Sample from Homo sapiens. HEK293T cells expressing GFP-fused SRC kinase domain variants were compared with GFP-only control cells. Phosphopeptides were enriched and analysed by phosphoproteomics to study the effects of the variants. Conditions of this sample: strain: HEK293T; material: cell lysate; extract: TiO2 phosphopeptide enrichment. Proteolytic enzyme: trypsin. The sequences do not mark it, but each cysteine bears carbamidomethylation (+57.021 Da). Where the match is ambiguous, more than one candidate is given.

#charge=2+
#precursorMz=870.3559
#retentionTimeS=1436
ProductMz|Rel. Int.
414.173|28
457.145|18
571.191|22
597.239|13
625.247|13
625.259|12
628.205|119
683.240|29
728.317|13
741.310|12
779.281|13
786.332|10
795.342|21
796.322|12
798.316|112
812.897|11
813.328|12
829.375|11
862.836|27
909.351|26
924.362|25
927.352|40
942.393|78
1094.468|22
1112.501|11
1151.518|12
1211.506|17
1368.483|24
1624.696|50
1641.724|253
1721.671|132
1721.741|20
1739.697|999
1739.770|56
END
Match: GGGGGQDNGLEGLGNDS(+79.97)R (90%)
Mods: phosphorylation on S17; Calculated monoisotopic mass: 1738.6908 Da; Explained intensity: 69%; Cleavages seen: 8 of 17; Protein: U1 small nuclear ribonucleoprotein 70 kDa (SNRNP70, P08621); Position in protein: 394-411; Species: Homo sapiens
Fragment assignments:
- 457.145: y3
- 571.191: y4
- 628.205: y5
- 798.316: y7
- 927.352: y8
- 1211.506: y11
- 813.328: y16 2+
- 414.173: b6
- 942.393: b11
- 1112.501: b13
- 829.375: y8-H3PO4
- 909.351: y8-H2O
- 683.240: b9-NH3
- 795.342: b10-H2O
- 796.322: b10-NH3
- 1151.518: b14-H2O
- 1739.697: precursor